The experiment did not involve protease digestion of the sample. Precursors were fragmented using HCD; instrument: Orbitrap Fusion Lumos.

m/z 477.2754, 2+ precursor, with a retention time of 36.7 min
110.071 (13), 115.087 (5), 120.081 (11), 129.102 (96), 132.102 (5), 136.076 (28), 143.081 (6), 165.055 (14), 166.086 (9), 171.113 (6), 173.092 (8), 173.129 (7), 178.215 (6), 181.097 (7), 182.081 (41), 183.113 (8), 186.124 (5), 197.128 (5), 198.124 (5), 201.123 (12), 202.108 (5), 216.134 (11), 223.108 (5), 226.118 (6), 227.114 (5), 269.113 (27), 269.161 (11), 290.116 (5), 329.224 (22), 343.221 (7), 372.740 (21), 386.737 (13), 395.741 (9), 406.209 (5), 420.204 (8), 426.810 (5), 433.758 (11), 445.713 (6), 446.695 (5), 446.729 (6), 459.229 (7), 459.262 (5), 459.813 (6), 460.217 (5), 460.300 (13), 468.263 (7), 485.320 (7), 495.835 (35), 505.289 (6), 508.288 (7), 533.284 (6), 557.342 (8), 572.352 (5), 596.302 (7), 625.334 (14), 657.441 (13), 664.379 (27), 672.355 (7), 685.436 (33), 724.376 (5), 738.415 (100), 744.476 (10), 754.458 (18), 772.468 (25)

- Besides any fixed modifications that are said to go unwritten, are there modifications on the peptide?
  None to report.

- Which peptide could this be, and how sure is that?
  SKLRSLSY
Assignment confidence: near certain

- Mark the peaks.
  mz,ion
738.415,y6+
182.081,y1+
685.436,b6+
136.076,imm. Y
269.113,y2+
772.468,b7+
754.458,b7-H2O+
625.334,y5+
657.441,a6+
386.737,b7++
201.123,SL internal
216.134,b2+
433.758,y7++
744.476,a7+
183.113,SL-H2O internal
343.221,b6++
173.129,SL-CO internal
485.320,b4+
572.352,b5+
198.124,b2-H2O+

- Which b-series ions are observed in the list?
  b2, b4, b5, b6 and b7.

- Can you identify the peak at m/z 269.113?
  m/z 269.113: y2+, the last 2 residues (SY), charge 1+.

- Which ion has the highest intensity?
  m/z: 738.415 | Ion: y6+ | Description: the last 6 residues (LRSLSY), charge 1+